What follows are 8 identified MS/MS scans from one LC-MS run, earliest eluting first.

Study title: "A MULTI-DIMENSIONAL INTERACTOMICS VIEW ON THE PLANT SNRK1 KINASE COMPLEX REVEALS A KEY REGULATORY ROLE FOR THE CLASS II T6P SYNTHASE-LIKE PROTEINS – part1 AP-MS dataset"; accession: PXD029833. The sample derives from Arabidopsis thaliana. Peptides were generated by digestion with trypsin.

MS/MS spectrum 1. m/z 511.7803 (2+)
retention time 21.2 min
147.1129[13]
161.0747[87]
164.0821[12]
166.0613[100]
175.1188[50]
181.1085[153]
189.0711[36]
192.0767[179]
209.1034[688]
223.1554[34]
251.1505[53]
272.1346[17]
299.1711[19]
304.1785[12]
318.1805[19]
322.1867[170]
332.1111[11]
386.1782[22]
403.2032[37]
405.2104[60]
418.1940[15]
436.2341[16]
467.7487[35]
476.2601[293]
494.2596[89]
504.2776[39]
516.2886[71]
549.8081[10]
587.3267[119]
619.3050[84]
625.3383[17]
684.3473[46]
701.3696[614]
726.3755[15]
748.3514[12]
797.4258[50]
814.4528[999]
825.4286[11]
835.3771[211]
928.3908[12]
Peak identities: 814.4528 is y7 | 209.1034 is b2 | 701.3696 is y6 | 476.2601 is y8 2+ | 322.1867 is b3 | 181.1085 is a2 | 587.3267 is y5 | 516.2886 is y4 | 251.1505 is HL internal | 175.1188 is y1 | 797.4258 is y7-NH3 | 684.3473 is y6-NH3 | 403.2032 is y3 | 467.7487 is y8-NH3 2+ | 223.1554 is HL-CO internal | 386.1782 is y3-NH3 | 299.1711 is LNA internal | 272.1346 is y2-NH3 | 436.2341 is b4 | 304.1785 is b3-H2O
Putative IDs:
1) AHLNAINNR (prob. 99%)
Matched intensity: 77%

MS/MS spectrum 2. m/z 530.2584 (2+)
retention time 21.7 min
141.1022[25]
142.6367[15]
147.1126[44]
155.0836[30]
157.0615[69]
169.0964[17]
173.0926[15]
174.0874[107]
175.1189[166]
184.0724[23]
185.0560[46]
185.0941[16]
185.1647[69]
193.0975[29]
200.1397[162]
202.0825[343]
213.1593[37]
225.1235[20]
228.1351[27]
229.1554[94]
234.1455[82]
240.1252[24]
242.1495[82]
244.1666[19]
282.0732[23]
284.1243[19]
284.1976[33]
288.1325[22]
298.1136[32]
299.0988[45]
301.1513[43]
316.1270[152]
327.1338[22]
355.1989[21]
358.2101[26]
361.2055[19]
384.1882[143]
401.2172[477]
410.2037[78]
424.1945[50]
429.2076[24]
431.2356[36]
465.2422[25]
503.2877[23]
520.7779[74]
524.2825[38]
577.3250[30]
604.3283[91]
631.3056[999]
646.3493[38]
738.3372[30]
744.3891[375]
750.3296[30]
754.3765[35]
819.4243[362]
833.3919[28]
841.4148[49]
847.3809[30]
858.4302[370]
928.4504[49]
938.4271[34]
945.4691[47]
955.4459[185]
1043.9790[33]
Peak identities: 631.3056 is y5 | 401.2172 is y3 | 744.3891 is y6 | 858.4302 is y7 | 202.0825 is b2 | 175.1189 is y1 | 200.1397 is NI-CO internal | 316.1270 is b3 | 384.1882 is y3-NH3 | 174.0874 is a2 | 841.4148 is y7-NH3 | 928.4504 is y8-NH3 | 945.4691 is y8 | 185.0560 is b2-NH3 | 299.0988 is b3-NH3 | 298.1136 is b3-H2O | 738.3372 is b7-H2O | 228.1351 is NI internal | 429.2076 is b4 | 184.0724 is b2-H2O | 288.1325 is a3
Putative IDs:
1) NSNITEPER (prob. 99%)
Matched intensity: 64%

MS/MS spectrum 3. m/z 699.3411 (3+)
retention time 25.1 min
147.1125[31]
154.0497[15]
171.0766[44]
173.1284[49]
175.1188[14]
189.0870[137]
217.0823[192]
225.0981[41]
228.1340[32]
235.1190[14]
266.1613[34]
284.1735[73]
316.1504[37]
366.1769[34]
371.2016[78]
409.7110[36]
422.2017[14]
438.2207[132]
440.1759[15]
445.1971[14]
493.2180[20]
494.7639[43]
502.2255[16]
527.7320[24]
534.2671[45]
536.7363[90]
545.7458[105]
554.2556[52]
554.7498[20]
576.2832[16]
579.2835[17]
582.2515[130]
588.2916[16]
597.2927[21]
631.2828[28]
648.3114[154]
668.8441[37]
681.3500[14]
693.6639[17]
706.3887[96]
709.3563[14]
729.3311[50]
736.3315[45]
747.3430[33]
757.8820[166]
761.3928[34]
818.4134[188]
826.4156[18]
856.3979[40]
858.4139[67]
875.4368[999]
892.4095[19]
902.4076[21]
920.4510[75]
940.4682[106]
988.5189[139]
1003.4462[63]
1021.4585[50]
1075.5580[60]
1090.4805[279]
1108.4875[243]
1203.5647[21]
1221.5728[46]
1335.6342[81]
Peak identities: 875.4368 is y8 | 1090.4805 is b11-H2O | 1108.4875 is b11 | 217.0823 is b2 | 818.4134 is y7 | 757.8820 is y15 2+ | 648.3114 is y5 | 988.5189 is y9 | 189.0870 is a2 | 438.2207 is y8 2+ | 582.2515 is b5 | 940.4682 is y18 2+ | 545.7458 is b11-H2O 2+ | 371.2016 is y3 | 284.1735 is y2 | 858.4139 is y8-NH3 | 1003.4462 is b10-H2O | 1075.5580 is y10 | 554.2556 is a5 | 1021.4585 is b10 | 1221.5728 is b12 | 736.3315 is b7 | 534.2671 is y4 | 494.7639 is y9 2+ | 225.0981 is SH internal | 316.1504 is b3 | 409.7110 is y7 2+ | 266.1613 is y2-H2O | 761.3928 is y6 | 366.1769 is VEH internal | 228.1340 is IN internal | 147.1125 is y1 | 631.2828 is y5-NH3 | 902.4076 is b9-H2O | 1203.5647 is b12-H2O | 554.7498 is b11 2+ | 826.4156 is y16 2+ | 693.6639 is precursor-NH3 3+ | 502.2255 is b10-H2O 2+ | 235.1190 is HP internal | 709.3563 is y14 2+ | 445.1971 is b4
Putative IDs:
1) SEVEHPGPSTSIGGINYSHK (prob. 99%)
Matched intensity: 84%

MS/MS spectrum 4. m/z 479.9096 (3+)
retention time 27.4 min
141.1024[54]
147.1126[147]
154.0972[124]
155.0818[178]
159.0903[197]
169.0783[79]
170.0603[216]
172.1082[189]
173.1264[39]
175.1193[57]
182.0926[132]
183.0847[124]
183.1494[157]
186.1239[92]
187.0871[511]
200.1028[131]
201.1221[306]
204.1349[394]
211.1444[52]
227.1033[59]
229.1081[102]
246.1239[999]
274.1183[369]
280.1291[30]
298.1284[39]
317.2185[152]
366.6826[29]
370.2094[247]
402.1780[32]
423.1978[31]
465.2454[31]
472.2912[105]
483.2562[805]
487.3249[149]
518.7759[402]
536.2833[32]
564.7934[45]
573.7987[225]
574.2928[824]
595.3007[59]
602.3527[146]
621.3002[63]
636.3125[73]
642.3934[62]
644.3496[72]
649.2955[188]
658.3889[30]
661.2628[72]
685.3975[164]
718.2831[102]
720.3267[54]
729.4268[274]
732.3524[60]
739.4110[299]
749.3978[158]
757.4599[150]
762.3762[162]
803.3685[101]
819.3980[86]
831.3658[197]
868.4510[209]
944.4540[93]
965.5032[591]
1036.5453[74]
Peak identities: 246.1239 is a2 | 574.2928 is y11-NH3 2+ | 483.2562 is y9 2+ | 965.5032 is y9 | 518.7759 is y10 2+ | 204.1349 is y2 | 274.1183 is b2 | 739.4110 is y7 | 370.2094 is y7 2+ | 573.7987 is y11-H2O 2+ | 868.4510 is y8 | 159.0903 is immonium W | 172.1082 is QA-CO internal | 649.2955 is PEHDGL internal | 317.2185 is y3 | 487.3249 is y5 | 147.1126 is y1 | 602.3527 is y6 | 200.1028 is QA internal | 186.1239 is y2-H2O | 1036.5453 is y10 | 227.1033 is PE internal | 402.1780 is b3 | 423.1978 is HDGL internal
Putative IDs:
1) SWQAPEHDGLLGK (prob. 99%)
Matched intensity: 61%

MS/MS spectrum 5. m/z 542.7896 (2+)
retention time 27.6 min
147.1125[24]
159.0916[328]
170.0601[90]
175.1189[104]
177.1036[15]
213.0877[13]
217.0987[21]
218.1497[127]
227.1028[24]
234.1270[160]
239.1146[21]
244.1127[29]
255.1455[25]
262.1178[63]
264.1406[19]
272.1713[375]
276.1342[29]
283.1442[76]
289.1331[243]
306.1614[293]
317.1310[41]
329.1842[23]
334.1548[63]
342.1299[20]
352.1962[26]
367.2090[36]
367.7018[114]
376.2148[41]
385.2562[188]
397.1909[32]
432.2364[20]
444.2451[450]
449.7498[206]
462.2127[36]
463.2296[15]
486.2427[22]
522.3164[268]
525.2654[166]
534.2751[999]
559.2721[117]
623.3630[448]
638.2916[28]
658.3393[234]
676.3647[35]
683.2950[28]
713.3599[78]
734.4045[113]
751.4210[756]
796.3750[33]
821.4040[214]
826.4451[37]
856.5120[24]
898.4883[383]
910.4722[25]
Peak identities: 534.2751 is precursor-NH3 2+ | 751.4210 is y6 | 623.3630 is y5 | 898.4883 is y7 | 272.1713 is y2 | 159.0916 is immonium W | 306.1614 is a2 | 522.3164 is y4 | 449.7498 is y7 2+ | 385.2562 is y3 | 367.7018 is y6-NH3 2+ | 175.1189 is y1 | 334.1548 is b2 | 376.2148 is y6 2+ | 462.2127 is b3 | 367.2090 is y6-H2O 2+ | 796.3750 is b6-NH3 | 276.1342 is FQ internal | 683.2950 is b5-NH3 | 352.1962 is THL internal | 255.1455 is y2-NH3 | 239.1146 is TH internal
Putative IDs:
1) WFQTHLPR (prob. 99%)
Matched intensity: 65%

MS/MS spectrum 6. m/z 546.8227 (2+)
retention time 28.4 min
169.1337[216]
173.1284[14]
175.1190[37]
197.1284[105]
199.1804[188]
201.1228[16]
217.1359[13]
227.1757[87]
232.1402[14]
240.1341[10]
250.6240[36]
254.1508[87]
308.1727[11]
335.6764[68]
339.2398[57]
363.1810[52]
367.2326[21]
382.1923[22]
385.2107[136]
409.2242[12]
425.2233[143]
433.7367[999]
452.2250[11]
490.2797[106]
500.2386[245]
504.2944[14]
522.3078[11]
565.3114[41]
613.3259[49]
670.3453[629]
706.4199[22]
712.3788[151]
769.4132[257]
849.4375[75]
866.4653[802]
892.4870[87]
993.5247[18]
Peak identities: 433.7367 is y8 2+ | 866.4653 is y8 | 670.3453 is y6 | 769.4132 is y7 | 500.2386 is y4 | 169.1337 is PV-CO internal | 199.1804 is a2 | 425.2233 is y8-NH3 2+ | 385.2107 is y7 2+ | 490.2797 is y9 2+ | 197.1284 is PV internal | 227.1757 is b2 | 254.1508 is PVG internal | 849.4375 is y8-NH3 | 335.6764 is y6 2+ | 363.1810 is y3 | 613.3259 is y5 | 175.1190 is y1 | 382.1923 is IHM internal | 367.2326 is LPVG internal | 232.1402 is y2 | 504.2944 is PVGIH internal | 308.1727 is GIH internal
Putative IDs:
1) ILPVGIHMGR (prob. 99%)
Matched intensity: 90%

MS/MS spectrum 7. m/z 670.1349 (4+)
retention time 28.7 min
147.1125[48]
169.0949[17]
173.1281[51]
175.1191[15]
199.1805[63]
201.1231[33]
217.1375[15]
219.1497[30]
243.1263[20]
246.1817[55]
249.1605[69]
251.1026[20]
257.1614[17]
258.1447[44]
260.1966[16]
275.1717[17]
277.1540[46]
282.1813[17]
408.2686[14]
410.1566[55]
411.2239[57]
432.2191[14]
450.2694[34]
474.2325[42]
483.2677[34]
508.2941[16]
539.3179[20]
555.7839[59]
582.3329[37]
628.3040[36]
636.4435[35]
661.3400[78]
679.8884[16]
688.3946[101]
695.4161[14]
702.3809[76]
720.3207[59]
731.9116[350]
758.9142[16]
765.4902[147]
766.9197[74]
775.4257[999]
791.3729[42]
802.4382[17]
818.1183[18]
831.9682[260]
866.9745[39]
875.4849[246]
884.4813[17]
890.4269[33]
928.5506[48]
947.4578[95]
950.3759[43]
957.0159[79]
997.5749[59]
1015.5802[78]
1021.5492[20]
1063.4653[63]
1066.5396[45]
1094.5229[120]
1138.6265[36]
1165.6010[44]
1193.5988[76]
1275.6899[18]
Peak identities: 775.4257 is y14 2+ | 731.9116 is y13 2+ | 831.9682 is y15 2+ | 875.4849 is y16 2+ | 765.4902 is b7 | 688.3946 is y12 2+ | 957.0159 is y17 2+ | 1015.5802 is b9 | 766.9197 is y14-NH3 2+ | 199.1805 is a2 | 997.5749 is b9-H2O | 411.2239 is PALE internal | 173.1281 is SL-CO internal | 147.1125 is y1 | 928.5506 is b8 | 258.1447 is y2-NH3 | 866.9745 is y16-NH3 2+ | 582.3329 is y5 | 636.4435 is b6 | 483.2677 is y4 | 201.1231 is SL internal | 539.3179 is PQTLV internal | 251.1026 is YS internal | 275.1717 is y2 | 257.1614 is y2-H2O | 282.1813 is PAL internal | 679.8884 is y12-NH3 2+ | 508.2941 is b9 2+ | 432.2191 is SSTR internal | 695.4161 is y6
Putative IDs:
1) LLKPALEYSLSSTRPPQTLVAHQK (prob. 99%)
Matched intensity: 68%

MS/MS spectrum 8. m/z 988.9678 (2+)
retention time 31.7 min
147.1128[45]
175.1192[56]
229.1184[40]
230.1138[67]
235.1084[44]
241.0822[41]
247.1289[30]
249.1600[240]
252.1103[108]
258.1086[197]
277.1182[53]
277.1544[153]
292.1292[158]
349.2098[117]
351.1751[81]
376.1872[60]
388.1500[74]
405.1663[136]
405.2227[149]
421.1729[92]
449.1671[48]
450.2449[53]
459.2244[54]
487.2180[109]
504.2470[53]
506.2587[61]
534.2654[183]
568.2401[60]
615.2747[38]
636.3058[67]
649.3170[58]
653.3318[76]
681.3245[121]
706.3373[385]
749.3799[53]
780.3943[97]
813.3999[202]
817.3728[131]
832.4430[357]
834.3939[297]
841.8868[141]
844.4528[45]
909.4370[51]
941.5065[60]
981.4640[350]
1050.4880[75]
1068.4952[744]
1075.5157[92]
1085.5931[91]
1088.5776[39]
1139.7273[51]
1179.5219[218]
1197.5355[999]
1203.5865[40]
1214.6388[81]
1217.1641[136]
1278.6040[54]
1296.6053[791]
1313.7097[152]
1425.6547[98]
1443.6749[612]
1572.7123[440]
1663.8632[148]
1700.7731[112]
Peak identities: 1197.5355 is y11 | 1296.6053 is y12 | 1068.4952 is y10 | 1443.6749 is y13 | 1572.7123 is y14 | 706.3373 is y7 | 981.4640 is y9 | 834.3939 is y8 | 249.1600 is a2 | 1179.5219 is y11-H2O | 258.1086 is QE internal | 292.1292 is YQ internal | 277.1544 is b2 | 841.8868 is y15-H2O 2+ | 817.3728 is y8-NH3 | 681.3245 is b5 | 349.2098 is y3 | 1700.7731 is y15 | 780.3943 is b6 | 421.1729 is YQE internal | 653.3318 is a5 | 1050.4880 is y10-H2O | 230.1138 is QE-CO internal | 376.1872 is EFV internal | 568.2401 is YQEF internal | 649.3170 is y6 | 1278.6040 is y12-H2O | 504.2470 is QEFV internal | 277.1182 is EF internal | 909.4370 is b7 | 147.1128 is y1 | 235.1084 is SF internal | 229.1184 is VE internal
Putative IDs:
1) LYQEFVESFQGDNATTK (prob. 99%)
Matched intensity: 71%